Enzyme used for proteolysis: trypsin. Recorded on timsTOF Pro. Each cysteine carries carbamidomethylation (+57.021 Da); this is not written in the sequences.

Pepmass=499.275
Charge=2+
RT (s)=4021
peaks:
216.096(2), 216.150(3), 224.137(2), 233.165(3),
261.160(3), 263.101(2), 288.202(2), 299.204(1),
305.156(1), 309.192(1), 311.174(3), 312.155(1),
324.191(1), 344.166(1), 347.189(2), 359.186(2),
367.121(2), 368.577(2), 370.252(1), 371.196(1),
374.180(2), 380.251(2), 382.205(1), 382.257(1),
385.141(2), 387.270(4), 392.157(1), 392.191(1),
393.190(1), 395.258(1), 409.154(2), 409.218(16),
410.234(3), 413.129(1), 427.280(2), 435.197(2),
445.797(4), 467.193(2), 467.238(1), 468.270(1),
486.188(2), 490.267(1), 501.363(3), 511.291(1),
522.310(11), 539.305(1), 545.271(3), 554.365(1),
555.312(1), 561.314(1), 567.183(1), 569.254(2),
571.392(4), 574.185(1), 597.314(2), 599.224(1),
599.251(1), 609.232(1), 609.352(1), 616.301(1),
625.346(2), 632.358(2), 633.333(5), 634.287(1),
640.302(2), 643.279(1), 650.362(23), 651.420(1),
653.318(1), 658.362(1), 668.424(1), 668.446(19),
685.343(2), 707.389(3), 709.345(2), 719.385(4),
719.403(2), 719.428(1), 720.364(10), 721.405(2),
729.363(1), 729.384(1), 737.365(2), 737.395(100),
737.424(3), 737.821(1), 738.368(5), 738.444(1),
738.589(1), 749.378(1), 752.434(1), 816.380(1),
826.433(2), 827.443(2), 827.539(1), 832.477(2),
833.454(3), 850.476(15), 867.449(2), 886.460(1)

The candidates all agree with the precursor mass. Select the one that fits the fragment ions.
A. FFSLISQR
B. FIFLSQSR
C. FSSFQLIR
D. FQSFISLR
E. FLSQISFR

Best fit: E
b and y ions matched to peaks: 1 for A, 3 for B, 2 for C, 2 for D and 6 for E.

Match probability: 99%
Marked peaks: y3 +SFR at 409.218 | y4 +I at 522.310 | y5 +Q at 650.362 | y6 +S at 737.395 | y7 +L at 850.476 | b2 +FL at 261.160 | y2-NH3 at 305.156 | y3-NH3 at 392.191 | y5-H2O at 632.358 | y5-NH3 at 633.333 | y6-H2O at 719.385 | y6-NH3 at 720.364 | y7-H2O at 832.477 | y7-NH3 at 833.454 | b6-H2O at 658.362 | a2 at 233.165 | precursor-H2O^2 at 490.267 | internal SQ at 216.096